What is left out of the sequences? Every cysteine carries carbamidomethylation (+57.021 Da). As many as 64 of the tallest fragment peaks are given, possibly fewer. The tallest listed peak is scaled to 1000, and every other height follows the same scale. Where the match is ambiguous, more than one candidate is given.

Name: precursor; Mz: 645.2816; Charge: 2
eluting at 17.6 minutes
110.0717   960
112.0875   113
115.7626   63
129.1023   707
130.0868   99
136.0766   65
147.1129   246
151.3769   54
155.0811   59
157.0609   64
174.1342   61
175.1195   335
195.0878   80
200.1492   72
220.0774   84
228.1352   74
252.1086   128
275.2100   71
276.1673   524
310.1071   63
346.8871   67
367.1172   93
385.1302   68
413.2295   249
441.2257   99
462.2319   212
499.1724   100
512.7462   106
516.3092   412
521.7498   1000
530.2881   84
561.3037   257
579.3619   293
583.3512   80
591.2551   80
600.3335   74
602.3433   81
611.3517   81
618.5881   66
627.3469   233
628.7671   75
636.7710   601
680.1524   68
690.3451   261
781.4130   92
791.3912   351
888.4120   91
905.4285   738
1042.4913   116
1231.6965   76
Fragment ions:
ion	m/z
y9^2+	521.7498
imm H	110.0717
y8	905.4285
precursor-NH3^2+	636.7710
y2	276.1673
y7	791.3912
y1	175.1195
y6	690.3451
y5	561.3037
y4	462.2319
int(HN)	252.1086
y9	1042.4913
imm R-NH3	112.0875
y9-H2O^2+	512.7462
b4	499.1724
b3-H2O	367.1172
y8-NH3	888.4120
a2	220.0774
b3	385.1302
Putative peptide: CSHNTEVGETR
Reliability: 99%
Also possible: -
Modifications: only the fixed ones; Cleavages seen: 8 of 10; Source protein: HMG box transcription factor BBX (BBX, Q8WY36); Position in protein: 874-884; Species: Homo sapiens; Order taken from the database: C1-S2, G8-E9

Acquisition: The specimen is from Homo sapiens. Conditions of this sample: material: cell line; strain: IOSE7675. The proteins were cleaved with trypsin. Precursor fragmentation: HCD.